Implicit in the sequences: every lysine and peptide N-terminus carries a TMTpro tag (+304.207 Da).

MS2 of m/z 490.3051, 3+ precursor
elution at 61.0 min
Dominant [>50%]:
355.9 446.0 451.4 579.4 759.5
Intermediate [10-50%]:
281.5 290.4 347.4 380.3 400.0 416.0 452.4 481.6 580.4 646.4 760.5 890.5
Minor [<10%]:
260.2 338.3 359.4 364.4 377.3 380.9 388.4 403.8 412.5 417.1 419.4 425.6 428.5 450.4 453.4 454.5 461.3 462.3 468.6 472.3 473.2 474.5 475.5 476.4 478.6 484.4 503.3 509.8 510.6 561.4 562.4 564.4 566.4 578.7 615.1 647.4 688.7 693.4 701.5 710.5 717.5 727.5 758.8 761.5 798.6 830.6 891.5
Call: LDLLMQK - probable
Calculated monoisotopic mass: 1467.8980 Da
Precursor error: -3.1 ppm
Share of listed intensity explained: 68%
Precursor neutral mass: 1467.893 Da
Peak annotations: b4 759.5, y1 451.4, b5(2+) 446.0, y2 579.4, y3(2+) 355.9, y2(2+) 290.4, b4 13C 760.5, b4(2+) 380.3, b3 646.4, b5 890.5, y2 13C 580.4, y1 13C 452.4, y2-NH3 562.4, b5 13C 891.5, y3 710.5, b3 13C 647.4, y2-H2O 561.4, y3-NH3 693.4

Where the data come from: Organism(s): Homo sapiens. Trypsin digestion with RapiGest, TMTpro 16plex labelling, C18 SPE, Accucore150 column 180 min gradient, Orbitrap Fusion Lumos, MS3 TMT with real-time search. Sample conditions: strain: HEK293T; material: cultured cells; extract: AHA-labelled newly synthesized proteins, streptavidin enrichment. The protease here was trypsin. MS instrument: Orbitrap Fusion Lumos | fragmentation: CID. Expect fragment mass errors of up to 0.5 m/z.